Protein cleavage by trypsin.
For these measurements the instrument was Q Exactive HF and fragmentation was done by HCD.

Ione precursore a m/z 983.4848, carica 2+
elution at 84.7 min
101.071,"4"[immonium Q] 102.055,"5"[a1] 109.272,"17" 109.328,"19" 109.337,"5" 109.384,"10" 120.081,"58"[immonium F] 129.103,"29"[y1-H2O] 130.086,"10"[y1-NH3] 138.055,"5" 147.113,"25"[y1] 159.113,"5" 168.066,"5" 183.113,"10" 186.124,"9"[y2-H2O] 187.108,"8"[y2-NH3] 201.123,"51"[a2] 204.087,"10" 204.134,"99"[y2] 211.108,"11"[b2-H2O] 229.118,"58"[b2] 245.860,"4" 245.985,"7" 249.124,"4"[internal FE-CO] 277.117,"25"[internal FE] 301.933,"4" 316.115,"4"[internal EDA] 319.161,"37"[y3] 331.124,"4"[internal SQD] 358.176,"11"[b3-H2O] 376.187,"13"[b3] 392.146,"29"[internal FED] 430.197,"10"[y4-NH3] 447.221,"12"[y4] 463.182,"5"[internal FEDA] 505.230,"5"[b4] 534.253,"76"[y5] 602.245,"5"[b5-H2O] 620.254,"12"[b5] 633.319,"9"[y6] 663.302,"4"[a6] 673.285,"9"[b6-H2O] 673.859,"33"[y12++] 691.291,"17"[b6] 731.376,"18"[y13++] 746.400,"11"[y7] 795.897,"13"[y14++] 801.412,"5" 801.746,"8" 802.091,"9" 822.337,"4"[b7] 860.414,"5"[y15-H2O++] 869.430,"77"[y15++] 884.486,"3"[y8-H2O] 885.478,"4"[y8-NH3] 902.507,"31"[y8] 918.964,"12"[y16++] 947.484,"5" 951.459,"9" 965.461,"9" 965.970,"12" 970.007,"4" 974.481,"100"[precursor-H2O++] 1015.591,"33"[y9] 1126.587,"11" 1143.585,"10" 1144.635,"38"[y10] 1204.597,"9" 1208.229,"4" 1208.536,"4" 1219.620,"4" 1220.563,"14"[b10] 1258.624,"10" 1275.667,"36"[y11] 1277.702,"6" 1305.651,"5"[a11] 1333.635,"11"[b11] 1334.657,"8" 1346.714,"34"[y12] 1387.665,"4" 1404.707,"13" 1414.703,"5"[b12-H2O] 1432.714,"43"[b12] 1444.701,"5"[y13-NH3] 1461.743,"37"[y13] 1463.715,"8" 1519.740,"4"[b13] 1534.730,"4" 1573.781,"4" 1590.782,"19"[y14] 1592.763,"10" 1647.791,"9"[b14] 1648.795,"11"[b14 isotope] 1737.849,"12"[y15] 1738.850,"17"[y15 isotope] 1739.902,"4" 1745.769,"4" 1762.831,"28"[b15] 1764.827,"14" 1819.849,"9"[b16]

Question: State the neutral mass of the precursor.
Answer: M = (m/z − 1.00728) × 2 = 1964.955 Da.

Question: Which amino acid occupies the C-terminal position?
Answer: Residue: lysine (K).

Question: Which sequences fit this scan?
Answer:
1. EVFEDAMEIRLVSQDGK (prob. 0.99)

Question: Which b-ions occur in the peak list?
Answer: b2, b3, b4, b5, b6, b7, b10, b11, b12, b13, b14, b15 and b16.